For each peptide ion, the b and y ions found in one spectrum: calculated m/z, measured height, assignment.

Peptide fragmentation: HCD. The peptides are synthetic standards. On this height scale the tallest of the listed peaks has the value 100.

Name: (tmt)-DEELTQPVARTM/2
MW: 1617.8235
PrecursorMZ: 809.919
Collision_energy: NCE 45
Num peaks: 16
150.058 7 y1
251.106 17 y2
345.197 64 b1
474.240 46 b2
478.244 6 y4
577.313 3 y5
603.282 100 b3
674.365 12 y6
716.366 48 b4
802.424 2 y7
817.414 18 b5
903.472 3 y8
945.473 15 b6
1016.556 4 y9
1145.598 3 y10
1274.641 6 y11

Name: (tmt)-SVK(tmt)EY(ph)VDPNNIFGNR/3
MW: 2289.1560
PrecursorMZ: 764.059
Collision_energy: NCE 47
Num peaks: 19
175.119 38 y1
289.162 4 y2
317.202 46 b1
346.183 13 y3
387.268 10 b3^2+
416.271 22 b2
451.789 28 b4^2+
493.252 20 y4
573.304 13 b5^2+
606.336 8 y5
622.838 6 b6^2+
680.352 29 b7^2+
720.379 7 y6
773.529 2 b3
785.900 2 b9^2+
834.422 5 y7
902.571 3 b4
931.474 100 y8
1046.501 2 y9

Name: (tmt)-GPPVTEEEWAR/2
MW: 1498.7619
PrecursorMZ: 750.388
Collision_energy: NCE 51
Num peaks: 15
175.119 93 y1
246.156 17 y2
287.192 100 b1
384.244 48 b2
432.235 22 y3
481.297 4 b3
561.278 12 y4
580.366 31 b4
681.413 15 b5
690.321 7 y5
810.456 10 b6
819.363 3 y6
920.411 3 y7
939.498 3 b7
1116.532 2 y9

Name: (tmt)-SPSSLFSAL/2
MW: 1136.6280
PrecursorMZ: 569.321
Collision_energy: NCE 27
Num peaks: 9
132.102 15 y1
203.139 30 y2
290.171 16 y3
437.239 10 y4
588.319 34 b4
701.403 100 b5
848.472 43 b6
935.504 31 b7
1006.541 12 b8

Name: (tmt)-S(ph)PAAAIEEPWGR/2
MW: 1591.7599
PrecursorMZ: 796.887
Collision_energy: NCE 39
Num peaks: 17
175.119 36 y1
232.140 8 y2
397.169 38 b1
418.220 4 y3
515.273 100 y4
565.258 6 b3
636.296 8 b4
644.315 24 y5
707.333 9 b5
773.358 10 y6
820.417 4 b6
886.442 13 y7
949.459 3 b7
957.479 15 y8
1028.516 11 y9
1099.553 8 y10
1196.606 40 y11

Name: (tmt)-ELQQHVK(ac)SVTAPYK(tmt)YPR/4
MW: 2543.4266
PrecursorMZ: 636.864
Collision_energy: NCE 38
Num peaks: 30
175.119 14 y1
272.172 11 y2
359.213 14 b1
433.240 76 b5^2+
435.235 6 y3
472.297 22 b2
482.774 20 b6^2+
526.808 21 y6^2+
562.327 15 y7^2+
567.827 23 b7^2+
600.355 60 b3
606.347 17 y13^3+
611.343 12 b8^2+
612.851 32 y8^2+
660.877 3 b9^2+
662.385 21 y9^2+
704.074 3 b14^3+
705.901 65 y10^2+
711.401 7 b10^2+
728.414 100 b4
729.414 39 y16^3+
790.954 87 y11^2+
840.488 37 y12^2+
865.473 13 b5
909.017 7 y13^2+
964.541 9 b6
1052.609 19 y6
1123.646 5 y7
1224.694 9 y8
1410.794 4 y10

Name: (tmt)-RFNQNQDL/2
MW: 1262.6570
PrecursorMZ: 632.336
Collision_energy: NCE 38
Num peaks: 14
132.102 7 y1
247.129 5 y2
375.187 2 y3
386.271 8 b1
388.224 7 b4^2+
445.246 25 b5^2+
509.275 25 b6^2+
533.340 3 b2
566.788 100 b7^2+
647.383 8 b3
775.441 7 b4
889.484 9 b5
1017.543 2 b6
1132.570 2 b7

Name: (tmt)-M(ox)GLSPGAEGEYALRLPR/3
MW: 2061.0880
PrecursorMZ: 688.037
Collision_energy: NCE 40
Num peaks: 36
175.119 55 y1
271.182 5 y4^2+
272.172 44 y2
327.724 5 y5^2+
363.243 4 y6^2+
377.206 7 b1
385.256 32 y3
434.227 7 b2
444.774 65 y7^2+
509.296 5 y8^2+
537.806 78 y9^2+
541.357 5 y4
547.311 16 b3
602.328 11 y10^2+
634.343 32 b4
637.846 7 y11^2+
654.441 5 y5
666.357 22 y12^2+
714.883 100 y13^2+
758.399 42 y14^2+
788.417 16 b6
814.941 14 y15^2+
843.452 76 y16^2+
859.455 6 b7
888.541 15 y7
988.497 4 b8
1017.584 5 y8
1045.519 5 b9
1074.605 19 y9
1174.561 4 b10
1203.648 7 y10
1274.685 5 y11
1331.707 7 y12
1428.759 16 y13
1515.791 5 y14
1685.897 2 y16

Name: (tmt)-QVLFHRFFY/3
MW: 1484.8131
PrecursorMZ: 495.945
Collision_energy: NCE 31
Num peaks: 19
120.081 43 imm F
182.081 13 y1
329.150 4 y2
358.229 47 b1
385.193 17 y5^2+
427.758 2 b5^2+
457.297 100 b2
458.727 6 y6^2+
505.809 27 b6^2+
570.381 56 b3
579.343 17 b7^2+
632.319 22 y4
652.877 15 b8^2+
717.450 17 b4
769.378 58 y5
854.509 2 b5
916.446 53 y6
1029.531 6 y7
1128.599 1 y8

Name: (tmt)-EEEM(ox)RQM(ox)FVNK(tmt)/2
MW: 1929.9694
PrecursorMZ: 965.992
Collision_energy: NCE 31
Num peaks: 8
376.276 100 y1
490.319 100 y2
589.387 33 y3
617.298 67 b3
657.847 33 y8^2+
722.368 33 y9^2+
736.456 33 y4
786.889 67 y10^2+